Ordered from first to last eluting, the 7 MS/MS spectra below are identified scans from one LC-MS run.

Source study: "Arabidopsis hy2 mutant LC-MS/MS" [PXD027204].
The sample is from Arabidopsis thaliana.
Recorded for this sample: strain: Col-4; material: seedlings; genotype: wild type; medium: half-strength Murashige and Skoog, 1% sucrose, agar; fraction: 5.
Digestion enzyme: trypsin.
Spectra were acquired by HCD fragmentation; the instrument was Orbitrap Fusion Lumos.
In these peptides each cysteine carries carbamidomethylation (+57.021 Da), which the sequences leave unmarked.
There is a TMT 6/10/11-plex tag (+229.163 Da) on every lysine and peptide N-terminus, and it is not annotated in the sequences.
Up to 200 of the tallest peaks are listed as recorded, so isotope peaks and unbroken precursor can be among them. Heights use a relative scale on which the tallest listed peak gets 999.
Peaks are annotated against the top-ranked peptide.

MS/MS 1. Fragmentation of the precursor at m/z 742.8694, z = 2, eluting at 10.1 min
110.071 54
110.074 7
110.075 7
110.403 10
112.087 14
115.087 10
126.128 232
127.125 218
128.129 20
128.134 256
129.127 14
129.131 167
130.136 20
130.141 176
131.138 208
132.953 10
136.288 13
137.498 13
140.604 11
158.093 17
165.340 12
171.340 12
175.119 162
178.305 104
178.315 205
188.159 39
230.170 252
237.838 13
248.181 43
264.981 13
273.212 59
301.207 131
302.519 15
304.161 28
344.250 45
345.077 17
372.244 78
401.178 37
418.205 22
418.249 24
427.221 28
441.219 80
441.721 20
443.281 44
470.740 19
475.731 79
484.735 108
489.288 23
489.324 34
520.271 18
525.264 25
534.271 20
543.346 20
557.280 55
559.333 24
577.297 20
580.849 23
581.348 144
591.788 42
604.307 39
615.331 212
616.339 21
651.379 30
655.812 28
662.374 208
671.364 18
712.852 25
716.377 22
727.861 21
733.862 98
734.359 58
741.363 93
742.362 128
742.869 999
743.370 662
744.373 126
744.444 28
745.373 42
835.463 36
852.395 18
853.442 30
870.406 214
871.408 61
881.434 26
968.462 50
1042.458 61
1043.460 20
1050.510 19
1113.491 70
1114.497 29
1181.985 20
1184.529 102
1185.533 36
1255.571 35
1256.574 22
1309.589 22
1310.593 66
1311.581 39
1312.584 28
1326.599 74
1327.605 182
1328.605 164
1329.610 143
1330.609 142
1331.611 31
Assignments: [(110.071, "imm H"), (112.087, "imm R-NH3"), (126.128, "reporter"), (127.125, "reporter"), (128.129, "reporter"), (128.134, "reporter"), (129.127, "reporter"), (129.131, "reporter"), (130.136, "reporter"), (130.141, "reporter"), (131.138, "reporter"), (158.093, "y1-NH3"), (175.119, "y1"), (230.170, "intact tag"), (273.212, "a1"), (301.207, "b1"), (304.161, "y2"), (344.250, "a2"), (372.244, "b2"), (401.178, "y3-NH3"), (418.205, "y3"), (441.219, "b7^2"), (441.721, "b7^2 isotope"), (443.281, "b3"), (475.731, "b8-H2O^2"), (484.735, "b8^2"), (525.264, "b9-H2O^2"), (534.271, "b9^2"), (604.307, "y5"), (615.331, "b5"), (616.339, "b5 isotope"), (655.812, "b11^2"), (733.862, "precursor-H2O^2"), (734.359, "precursor-H2O^2 isotope"), (742.869, "precursor^2"), (743.370, "precursor^2 isotope"), (852.395, "y7-H2O"), (870.406, "y7"), (871.408, "y7 isotope"), (881.434, "b7"), (968.462, "b8"), (1042.458, "y9"), (1043.460, "y9 isotope"), (1113.491, "y10"), (1114.497, "y10 isotope"), (1184.529, "y11"), (1185.533, "y11 isotope")]
Matches:
1. AAAGDEHSVNER | 0.99
Formula: C57[13C]4H98N19[15N]O23 | Share of listed intensity explained: 66% | Bond coverage: 9 of 11

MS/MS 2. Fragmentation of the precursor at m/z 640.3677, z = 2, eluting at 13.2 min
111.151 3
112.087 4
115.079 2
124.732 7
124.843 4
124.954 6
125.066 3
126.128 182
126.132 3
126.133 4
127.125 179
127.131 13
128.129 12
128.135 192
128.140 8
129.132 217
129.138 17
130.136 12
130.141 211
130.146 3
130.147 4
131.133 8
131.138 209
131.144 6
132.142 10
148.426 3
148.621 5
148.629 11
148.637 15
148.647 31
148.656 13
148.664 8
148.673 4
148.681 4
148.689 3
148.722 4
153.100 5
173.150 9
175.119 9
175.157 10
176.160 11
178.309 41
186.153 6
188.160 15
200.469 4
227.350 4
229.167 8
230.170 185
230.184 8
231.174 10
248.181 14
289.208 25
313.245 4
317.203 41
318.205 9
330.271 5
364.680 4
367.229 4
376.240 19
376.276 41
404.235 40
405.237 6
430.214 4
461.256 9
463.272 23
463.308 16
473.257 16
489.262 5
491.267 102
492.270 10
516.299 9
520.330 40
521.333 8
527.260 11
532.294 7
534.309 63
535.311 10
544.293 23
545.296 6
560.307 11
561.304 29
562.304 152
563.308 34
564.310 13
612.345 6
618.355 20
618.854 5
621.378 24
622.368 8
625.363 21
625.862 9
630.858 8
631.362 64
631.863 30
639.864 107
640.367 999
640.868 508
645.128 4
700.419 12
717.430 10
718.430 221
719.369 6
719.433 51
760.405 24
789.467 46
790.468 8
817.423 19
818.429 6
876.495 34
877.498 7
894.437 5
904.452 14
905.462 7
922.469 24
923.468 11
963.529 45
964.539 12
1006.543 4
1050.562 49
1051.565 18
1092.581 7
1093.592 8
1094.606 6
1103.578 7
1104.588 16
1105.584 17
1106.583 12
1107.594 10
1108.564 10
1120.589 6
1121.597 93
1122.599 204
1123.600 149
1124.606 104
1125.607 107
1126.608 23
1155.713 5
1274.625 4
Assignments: [(126.128, "reporter"), (126.132, "reporter"), (126.133, "reporter"), (127.125, "reporter"), (127.131, "reporter"), (128.129, "reporter"), (128.135, "reporter"), (128.140, "reporter"), (129.132, "reporter"), (129.138, "reporter"), (130.136, "reporter"), (130.141, "reporter"), (130.146, "reporter"), (130.147, "reporter"), (131.133, "reporter"), (131.138, "reporter"), (131.144, "reporter"), (132.142, "reporter isotope"), (230.170, "intact tag"), (231.174, "intact tag isotope"), (289.208, "a1"), (317.203, "b1"), (318.205, "b1 isotope"), (376.240, "a2"), (376.276, "y1"), (404.235, "b2"), (405.237, "b2 isotope"), (463.272, "a3"), (463.308, "y2"), (473.257, "b3-H2O"), (491.267, "b3"), (492.270, "b3 isotope"), (520.330, "y3"), (521.333, "y3 isotope"), (534.309, "a4"), (535.311, "a4 isotope"), (544.293, "b4-H2O"), (545.296, "b4-H2O isotope"), (562.304, "b4"), (563.308, "b4 isotope"), (564.310, "b4 2nd isotope"), (621.378, "y4"), (631.362, "precursor-H2O^2"), (631.863, "precursor-H2O^2 isotope"), (640.367, "precursor^2"), (640.868, "precursor^2 isotope"), (700.419, "y5-H2O"), (718.430, "y5"), (719.433, "y5 isotope"), (760.405, "b6"), (789.467, "y6"), (790.468, "y6 isotope"), (817.423, "b7"), (818.429, "b7 isotope"), (876.495, "y7"), (877.498, "y7 isotope"), (904.452, "b8"), (905.462, "b8 isotope"), (963.529, "y8"), (964.539, "y8 isotope")]
Matches:
1. SSSAPTGSK | 0.99
Formula: C48[13C]8H96N12[15N]2O19 | Share of listed intensity explained: 74% | Bond coverage: 8 of 8

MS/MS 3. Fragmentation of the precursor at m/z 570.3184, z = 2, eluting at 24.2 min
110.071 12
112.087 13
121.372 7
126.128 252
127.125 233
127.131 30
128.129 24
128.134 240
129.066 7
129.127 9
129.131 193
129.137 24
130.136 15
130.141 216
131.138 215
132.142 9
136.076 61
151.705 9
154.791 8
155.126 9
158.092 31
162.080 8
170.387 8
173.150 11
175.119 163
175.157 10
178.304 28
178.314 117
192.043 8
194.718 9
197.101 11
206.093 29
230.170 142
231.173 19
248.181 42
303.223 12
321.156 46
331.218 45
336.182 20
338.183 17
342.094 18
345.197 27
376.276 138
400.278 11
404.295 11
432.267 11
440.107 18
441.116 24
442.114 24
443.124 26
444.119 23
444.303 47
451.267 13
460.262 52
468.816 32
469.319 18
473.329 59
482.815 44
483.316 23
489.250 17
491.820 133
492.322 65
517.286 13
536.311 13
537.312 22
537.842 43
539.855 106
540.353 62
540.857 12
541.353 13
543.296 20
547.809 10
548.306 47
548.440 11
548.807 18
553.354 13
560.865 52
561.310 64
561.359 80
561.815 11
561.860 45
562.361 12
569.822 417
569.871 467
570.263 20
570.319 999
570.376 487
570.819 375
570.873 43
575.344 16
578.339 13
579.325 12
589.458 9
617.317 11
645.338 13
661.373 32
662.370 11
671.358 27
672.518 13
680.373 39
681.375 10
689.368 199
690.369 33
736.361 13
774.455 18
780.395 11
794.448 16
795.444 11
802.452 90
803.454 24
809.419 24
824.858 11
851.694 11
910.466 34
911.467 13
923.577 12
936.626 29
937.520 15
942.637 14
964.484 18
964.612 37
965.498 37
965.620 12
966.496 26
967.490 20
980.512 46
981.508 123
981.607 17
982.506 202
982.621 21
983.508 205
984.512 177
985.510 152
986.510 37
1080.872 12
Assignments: [(112.087, "imm R-NH3"), (126.128, "reporter"), (127.125, "reporter"), (127.131, "reporter"), (128.129, "reporter"), (128.134, "reporter"), (129.127, "reporter"), (129.131, "reporter"), (129.137, "reporter"), (130.136, "reporter"), (130.141, "reporter"), (131.138, "reporter"), (132.142, "reporter isotope"), (136.076, "imm Y"), (158.092, "y1-NH3"), (175.119, "y1"), (230.170, "intact tag"), (231.173, "intact tag isotope"), (303.223, "a1"), (321.156, "y2-NH3"), (331.218, "b1"), (338.183, "y2"), (432.267, "a2"), (451.267, "y3"), (460.262, "b2"), (543.296, "b3-H2O"), (561.310, "b3"), (570.319, "precursor^2"), (570.819, "precursor^2 isotope"), (579.325, "y4"), (661.373, "a4"), (662.370, "a4 isotope"), (671.358, "b4-H2O"), (680.373, "y5"), (681.375, "y5 isotope"), (689.368, "b4"), (690.369, "b4 isotope"), (774.455, "a5"), (802.452, "b5"), (803.454, "b5 isotope"), (809.419, "y6")]
Matches:
1. TETQIYR | 0.99
Formula: C47[13C]4H83N12[15N]O16 | Share of listed intensity explained: 47% | Bond coverage: 6 of 6

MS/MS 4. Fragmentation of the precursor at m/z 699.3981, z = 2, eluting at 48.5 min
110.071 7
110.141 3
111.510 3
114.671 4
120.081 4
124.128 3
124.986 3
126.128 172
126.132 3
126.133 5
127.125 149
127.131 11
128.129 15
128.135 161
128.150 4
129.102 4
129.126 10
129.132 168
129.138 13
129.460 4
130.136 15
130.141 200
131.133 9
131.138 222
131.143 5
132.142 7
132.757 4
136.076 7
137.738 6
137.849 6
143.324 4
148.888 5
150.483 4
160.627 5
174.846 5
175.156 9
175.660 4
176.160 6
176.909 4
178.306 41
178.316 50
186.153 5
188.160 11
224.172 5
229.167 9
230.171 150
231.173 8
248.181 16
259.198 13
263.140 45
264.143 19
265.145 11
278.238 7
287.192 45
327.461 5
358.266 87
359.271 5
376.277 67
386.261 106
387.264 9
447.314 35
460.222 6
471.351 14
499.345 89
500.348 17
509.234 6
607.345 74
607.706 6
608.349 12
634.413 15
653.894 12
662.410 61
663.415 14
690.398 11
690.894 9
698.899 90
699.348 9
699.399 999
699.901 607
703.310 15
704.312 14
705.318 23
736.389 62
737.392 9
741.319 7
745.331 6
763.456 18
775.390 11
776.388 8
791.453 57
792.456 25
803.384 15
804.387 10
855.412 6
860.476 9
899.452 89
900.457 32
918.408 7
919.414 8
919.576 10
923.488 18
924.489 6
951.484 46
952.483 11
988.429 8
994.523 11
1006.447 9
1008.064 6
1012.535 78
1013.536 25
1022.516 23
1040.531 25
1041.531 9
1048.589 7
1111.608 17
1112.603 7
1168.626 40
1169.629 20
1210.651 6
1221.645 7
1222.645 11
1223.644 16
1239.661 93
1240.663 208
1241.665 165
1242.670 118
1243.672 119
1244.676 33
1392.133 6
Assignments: [(126.128, "reporter"), (126.132, "reporter"), (126.133, "reporter"), (127.125, "reporter"), (127.131, "reporter"), (128.129, "reporter"), (128.135, "reporter"), (129.126, "reporter"), (129.132, "reporter"), (129.138, "reporter"), (130.136, "reporter"), (130.141, "reporter"), (131.133, "reporter"), (131.138, "reporter"), (131.143, "reporter"), (132.142, "reporter isotope"), (136.076, "imm Y"), (230.171, "intact tag"), (231.173, "intact tag isotope"), (259.198, "a1"), (287.192, "b1"), (358.266, "a2"), (359.271, "a2 isotope"), (376.277, "y1"), (386.261, "b2"), (387.264, "b2 isotope"), (447.314, "y2"), (471.351, "a3"), (499.345, "b3"), (500.348, "b3 isotope"), (607.345, "y3"), (608.349, "y3 isotope"), (634.413, "a4"), (662.410, "b4"), (663.415, "b4 isotope"), (690.398, "precursor-H2O^2"), (690.894, "precursor-H2O^2 isotope"), (699.399, "precursor^2"), (699.901, "precursor^2 isotope"), (736.389, "y4"), (737.392, "y4 isotope"), (763.456, "a5"), (791.453, "b5"), (792.456, "b5 isotope"), (899.452, "y5"), (900.457, "y5 isotope"), (923.488, "a6"), (924.489, "a6 isotope"), (951.484, "b6"), (952.483, "b6 isotope"), (994.523, "y6-H2O"), (1012.535, "y6"), (1013.536, "y6 isotope"), (1022.516, "b7"), (1111.608, "y7"), (1112.603, "y7 isotope")]
Matches:
1. GVLYECAK | 0.99
Formula: C57[13C]8H106N12[15N]2O17S | Share of listed intensity explained: 73% | Bond coverage: 7 of 7

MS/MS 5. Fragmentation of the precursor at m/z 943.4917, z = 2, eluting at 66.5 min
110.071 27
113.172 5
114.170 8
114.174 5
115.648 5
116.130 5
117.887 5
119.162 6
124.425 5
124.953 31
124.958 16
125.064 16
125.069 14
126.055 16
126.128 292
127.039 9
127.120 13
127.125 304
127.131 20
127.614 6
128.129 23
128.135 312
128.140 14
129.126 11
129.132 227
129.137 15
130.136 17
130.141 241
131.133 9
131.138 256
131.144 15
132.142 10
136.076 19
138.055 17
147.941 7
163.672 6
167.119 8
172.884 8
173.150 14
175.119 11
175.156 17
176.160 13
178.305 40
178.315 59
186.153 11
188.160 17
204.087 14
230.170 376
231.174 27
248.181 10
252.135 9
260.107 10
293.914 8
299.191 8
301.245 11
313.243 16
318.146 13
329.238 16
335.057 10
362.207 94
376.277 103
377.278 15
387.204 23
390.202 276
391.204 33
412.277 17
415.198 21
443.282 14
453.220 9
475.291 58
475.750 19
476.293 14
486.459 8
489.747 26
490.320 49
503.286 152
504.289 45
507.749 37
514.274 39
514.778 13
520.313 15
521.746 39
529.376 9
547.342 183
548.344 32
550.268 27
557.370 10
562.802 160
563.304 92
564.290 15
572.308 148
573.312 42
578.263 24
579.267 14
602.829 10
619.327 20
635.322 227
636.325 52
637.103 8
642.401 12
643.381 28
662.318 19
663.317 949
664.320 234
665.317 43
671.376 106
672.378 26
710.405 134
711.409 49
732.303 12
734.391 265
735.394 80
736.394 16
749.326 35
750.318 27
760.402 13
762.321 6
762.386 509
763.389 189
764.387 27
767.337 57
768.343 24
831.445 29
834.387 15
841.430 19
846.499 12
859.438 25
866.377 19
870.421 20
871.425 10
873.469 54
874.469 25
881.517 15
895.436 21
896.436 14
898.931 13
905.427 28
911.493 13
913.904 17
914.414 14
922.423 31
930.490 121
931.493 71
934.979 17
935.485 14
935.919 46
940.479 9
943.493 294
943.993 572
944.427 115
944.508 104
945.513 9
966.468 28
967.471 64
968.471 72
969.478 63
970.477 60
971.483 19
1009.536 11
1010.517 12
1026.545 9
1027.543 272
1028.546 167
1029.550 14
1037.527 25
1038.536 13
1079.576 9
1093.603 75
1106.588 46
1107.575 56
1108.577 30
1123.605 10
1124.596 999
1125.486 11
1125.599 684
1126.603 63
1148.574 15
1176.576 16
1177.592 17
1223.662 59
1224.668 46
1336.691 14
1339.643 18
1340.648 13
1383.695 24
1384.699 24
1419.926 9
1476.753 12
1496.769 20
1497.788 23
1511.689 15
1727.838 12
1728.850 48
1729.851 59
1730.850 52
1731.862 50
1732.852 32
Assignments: [(126.128, "reporter"), (127.120, "reporter"), (127.125, "reporter"), (127.131, "reporter"), (128.129, "reporter"), (128.135, "reporter"), (128.140, "reporter"), (129.126, "reporter"), (129.132, "reporter"), (129.137, "reporter"), (130.136, "reporter"), (130.141, "reporter"), (131.133, "reporter"), (131.138, "reporter"), (131.144, "reporter"), (132.142, "reporter isotope"), (136.076, "imm Y"), (230.170, "intact tag"), (231.174, "intact tag isotope"), (252.135, "int(PPG)"), (260.107, "int(CV)"), (318.146, "int(PGY)"), (362.207, "a1"), (376.277, "y1"), (377.278, "y1 isotope"), (390.202, "b1"), (391.204, "b1 isotope"), (415.198, "int(PPGY)"), (475.291, "a2"), (476.293, "a2 isotope"), (490.320, "y2"), (503.286, "b2"), (504.289, "b2 isotope"), (514.274, "y7^2"), (514.778, "y7^2 isotope"), (547.342, "y3"), (548.344, "y3 isotope"), (562.802, "y8^2"), (563.304, "y8^2 isotope"), (578.263, "int(PPGYY)"), (579.267, "int(PPGYY) isotope"), (635.322, "a3"), (636.325, "a3 isotope"), (663.317, "b3"), (664.320, "b3 isotope"), (710.405, "y4"), (711.409, "y4 isotope"), (734.391, "a4"), (735.394, "a4 isotope"), (736.394, "a4 2nd isotope"), (762.386, "b4"), (763.389, "b4 isotope"), (764.387, "b4 2nd isotope"), (831.445, "a5"), (841.430, "b5-H2O"), (859.438, "b5"), (873.469, "y5"), (874.469, "y5 isotope"), (930.490, "y6"), (931.493, "y6 isotope"), (934.979, "precursor-NH3^2"), (935.485, "precursor-NH3^2 isotope"), (943.493, "precursor^2"), (943.993, "precursor^2 isotope"), (1010.517, "y7-NH3"), (1027.543, "y7"), (1028.546, "y7 isotope"), (1029.550, "y7 2nd isotope"), (1107.575, "y8-NH3"), (1108.577, "y8-NH3 isotope"), (1124.596, "y8"), (1125.599, "y8 isotope"), (1126.603, "y8 2nd isotope"), (1176.576, "b8"), (1223.662, "y9"), (1224.668, "y9 isotope"), (1339.643, "b9"), (1340.648, "b9 isotope"), (1383.695, "y10"), (1384.699, "y10 isotope"), (1496.769, "y11")]
Matches:
1. CLCVPPGYYGNK | 0.99
Formula: C79[13C]8H134N18[15N]2O22S2 | Share of listed intensity explained: 78% | Bond coverage: 11 of 11

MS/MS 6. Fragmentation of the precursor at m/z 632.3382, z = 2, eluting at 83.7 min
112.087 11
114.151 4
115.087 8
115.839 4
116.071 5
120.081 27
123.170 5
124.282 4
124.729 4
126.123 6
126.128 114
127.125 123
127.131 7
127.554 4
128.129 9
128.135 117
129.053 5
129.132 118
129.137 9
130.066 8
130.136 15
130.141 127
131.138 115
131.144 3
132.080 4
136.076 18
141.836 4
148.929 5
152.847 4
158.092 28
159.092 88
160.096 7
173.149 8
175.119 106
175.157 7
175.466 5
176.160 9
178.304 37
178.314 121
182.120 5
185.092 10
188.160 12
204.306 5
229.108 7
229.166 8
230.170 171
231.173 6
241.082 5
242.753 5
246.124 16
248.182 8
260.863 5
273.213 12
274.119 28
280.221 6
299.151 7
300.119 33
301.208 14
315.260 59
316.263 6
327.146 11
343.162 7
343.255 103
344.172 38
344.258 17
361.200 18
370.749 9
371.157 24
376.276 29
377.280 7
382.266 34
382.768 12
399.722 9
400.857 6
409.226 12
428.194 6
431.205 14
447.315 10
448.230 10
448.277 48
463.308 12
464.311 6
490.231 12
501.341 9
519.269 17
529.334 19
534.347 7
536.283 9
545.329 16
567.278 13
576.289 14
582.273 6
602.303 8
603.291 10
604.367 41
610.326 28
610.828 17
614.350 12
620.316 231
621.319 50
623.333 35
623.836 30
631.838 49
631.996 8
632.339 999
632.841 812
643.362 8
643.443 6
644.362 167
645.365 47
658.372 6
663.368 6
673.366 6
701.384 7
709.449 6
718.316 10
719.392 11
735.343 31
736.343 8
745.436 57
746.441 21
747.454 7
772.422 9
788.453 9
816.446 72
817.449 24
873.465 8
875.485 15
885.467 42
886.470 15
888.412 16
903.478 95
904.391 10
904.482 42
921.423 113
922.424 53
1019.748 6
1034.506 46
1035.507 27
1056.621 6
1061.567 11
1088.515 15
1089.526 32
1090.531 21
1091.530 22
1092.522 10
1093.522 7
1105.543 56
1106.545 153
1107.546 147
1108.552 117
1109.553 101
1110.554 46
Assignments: [(112.087, "imm R-NH3"), (126.123, "reporter"), (126.128, "reporter"), (127.125, "reporter"), (127.131, "reporter"), (128.129, "reporter"), (128.135, "reporter"), (129.132, "reporter"), (129.137, "reporter"), (130.136, "reporter"), (130.141, "reporter"), (131.138, "reporter"), (131.144, "reporter"), (158.092, "y1-NH3"), (159.092, "imm W"), (160.096, "imm W isotope"), (175.119, "y1"), (230.170, "intact tag"), (231.173, "intact tag isotope"), (246.124, "int(SW-CO)"), (274.119, "int(SW)"), (315.260, "a1"), (316.263, "a1 isotope"), (343.255, "b1"), (344.172, "y2-NH3"), (344.258, "b1 isotope"), (361.200, "y2"), (431.205, "y3-NH3"), (448.230, "y3"), (501.341, "a2"), (519.269, "y4"), (529.334, "b2"), (602.303, "y5-H2O"), (603.291, "y5-NH3"), (620.316, "y5"), (621.319, "y5 isotope"), (623.333, "precursor-H2O^2"), (623.836, "precursor-H2O^2 isotope"), (632.339, "precursor^2"), (632.841, "precursor^2 isotope"), (644.362, "b3"), (645.365, "b3 isotope"), (718.316, "y6-NH3"), (735.343, "y6"), (736.343, "y6 isotope"), (788.453, "a5"), (816.446, "b5"), (817.449, "b5 isotope"), (875.485, "a6"), (885.467, "b6-H2O"), (886.470, "b6-H2O isotope"), (903.478, "b6"), (904.391, "y7-NH3"), (904.482, "b6 isotope"), (921.423, "y7"), (922.424, "y7 isotope")]
Matches:
1. LWDTASWR | 0.99
Formula: C56[13C]4H87N14[15N]O15 | Share of listed intensity explained: 70% | Bond coverage: 7 of 7

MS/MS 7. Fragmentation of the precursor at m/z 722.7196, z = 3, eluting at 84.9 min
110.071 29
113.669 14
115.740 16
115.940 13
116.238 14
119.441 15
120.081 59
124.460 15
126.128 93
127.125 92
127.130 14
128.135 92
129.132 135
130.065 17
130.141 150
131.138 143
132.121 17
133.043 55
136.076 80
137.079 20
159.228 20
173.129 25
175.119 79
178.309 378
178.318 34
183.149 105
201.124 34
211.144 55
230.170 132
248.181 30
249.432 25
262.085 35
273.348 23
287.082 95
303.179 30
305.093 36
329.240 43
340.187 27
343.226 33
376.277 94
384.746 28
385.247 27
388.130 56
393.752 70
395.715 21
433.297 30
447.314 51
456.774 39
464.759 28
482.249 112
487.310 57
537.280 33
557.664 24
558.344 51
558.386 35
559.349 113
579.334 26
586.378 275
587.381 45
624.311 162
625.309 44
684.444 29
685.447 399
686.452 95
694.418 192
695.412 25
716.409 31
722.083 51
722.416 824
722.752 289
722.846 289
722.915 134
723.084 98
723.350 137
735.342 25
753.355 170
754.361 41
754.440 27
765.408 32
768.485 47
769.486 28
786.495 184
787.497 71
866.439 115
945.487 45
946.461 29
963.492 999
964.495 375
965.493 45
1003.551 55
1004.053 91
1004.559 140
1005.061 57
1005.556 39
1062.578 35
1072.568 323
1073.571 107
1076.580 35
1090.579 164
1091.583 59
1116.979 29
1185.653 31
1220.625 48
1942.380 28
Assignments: [(120.081, "imm F"), (126.128, "reporter"), (127.125, "reporter"), (127.130, "reporter"), (128.135, "reporter"), (129.132, "reporter"), (130.141, "reporter"), (131.138, "reporter"), (133.043, "imm C(cam)"), (173.129, "int(VT-CO)"), (175.119, "y1"), (183.149, "int(IP-CO)"), (201.124, "int(VT)"), (211.144, "int(IP)"), (230.170, "intact tag"), (262.085, "int(TC)"), (287.082, "int(CGS-H2O)"), (303.179, "y2"), (305.093, "int(CGS)"), (329.240, "b1"), (340.187, "int(PLE)"), (482.249, "y8^2"), (487.310, "b3"), (537.280, "y4"), (558.386, "a4"), (586.378, "b4"), (587.381, "b4 isotope"), (624.311, "y5"), (625.309, "y5 isotope"), (685.447, "b5"), (686.452, "b5 isotope"), (735.342, "y6-H2O"), (753.355, "y6"), (754.361, "y6 isotope"), (768.485, "b6-H2O"), (769.486, "b6-H2O isotope"), (786.495, "b6"), (787.497, "b6 isotope"), (866.439, "y7"), (945.487, "y8-H2O"), (946.461, "y8-NH3"), (963.492, "y8"), (964.495, "y8 isotope"), (965.493, "y8 2nd isotope"), (1003.551, "b8"), (1062.578, "a9"), (1072.568, "b9-H2O"), (1073.571, "b9-H2O isotope"), (1076.580, "y9"), (1090.579, "b9"), (1091.583, "b9 isotope"), (1185.653, "b10-H2O"), (1220.625, "y11")]
Matches:
1. VTGVVTCGSIPLESSFQR | 0.99
Formula: C91[13C]4H157N24[15N]O30S | Share of listed intensity explained: 59% | Bond coverage: 15 of 17